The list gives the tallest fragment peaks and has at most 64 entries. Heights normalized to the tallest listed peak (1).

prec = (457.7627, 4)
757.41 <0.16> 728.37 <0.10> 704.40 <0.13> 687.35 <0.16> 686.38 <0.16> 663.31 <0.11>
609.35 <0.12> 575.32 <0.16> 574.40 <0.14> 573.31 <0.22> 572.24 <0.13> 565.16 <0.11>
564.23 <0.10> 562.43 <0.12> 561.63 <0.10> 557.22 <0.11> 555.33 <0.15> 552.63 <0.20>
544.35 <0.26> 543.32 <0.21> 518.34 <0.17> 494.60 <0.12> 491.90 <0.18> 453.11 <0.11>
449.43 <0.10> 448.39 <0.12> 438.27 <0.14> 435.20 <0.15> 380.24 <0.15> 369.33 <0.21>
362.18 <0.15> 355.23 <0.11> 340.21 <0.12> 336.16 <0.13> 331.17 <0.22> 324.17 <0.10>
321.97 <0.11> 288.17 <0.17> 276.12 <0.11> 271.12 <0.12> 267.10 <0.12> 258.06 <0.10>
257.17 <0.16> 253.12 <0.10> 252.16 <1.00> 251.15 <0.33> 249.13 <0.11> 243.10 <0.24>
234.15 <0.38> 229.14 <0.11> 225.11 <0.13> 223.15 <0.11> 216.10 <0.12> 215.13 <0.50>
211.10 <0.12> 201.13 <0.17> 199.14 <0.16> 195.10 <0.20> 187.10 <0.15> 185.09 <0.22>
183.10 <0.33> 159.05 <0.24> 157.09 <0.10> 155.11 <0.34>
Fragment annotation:
155.11  y1 +K(+8)
252.16  y2 +P
438.27  y4 +SV
575.32  y5 +H
704.40  y6 +E
243.10  b2 +IE
234.15  y2-H2O
225.11  b2-H2O
215.13  a2
686.38  b6 or y6-H2O
Best candidate: IELHGK(+8)PIEVEHSVPK(+8), very high
Modified residues: a heavy SILAC label on K6 and a heavy SILAC label on K16
Elemental formula: C70[13C]12H134N18[15N]4O24
Calculated monoisotopic mass: 1827.0225 Da
Share of listed intensity explained: 28%
Bond coverage: 6 of 15
From protein: Insulin-like growth factor 2 mRNA-binding protein 3 (IGF2BP3, O00425)
Observed mass: 1827.022 Da
Residues the ladder does not order: I1-E2, L3-V10, S13-V14

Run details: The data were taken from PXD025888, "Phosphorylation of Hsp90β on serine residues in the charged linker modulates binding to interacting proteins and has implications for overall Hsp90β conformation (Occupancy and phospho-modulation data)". Source species: Homo sapiens. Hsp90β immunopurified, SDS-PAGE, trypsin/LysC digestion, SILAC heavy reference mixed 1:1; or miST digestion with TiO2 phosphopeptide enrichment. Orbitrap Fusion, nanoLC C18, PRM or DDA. Mass spectrometer: Orbitrap Fusion. Fragment masses are of low resolution, good to about 0.5 m/z.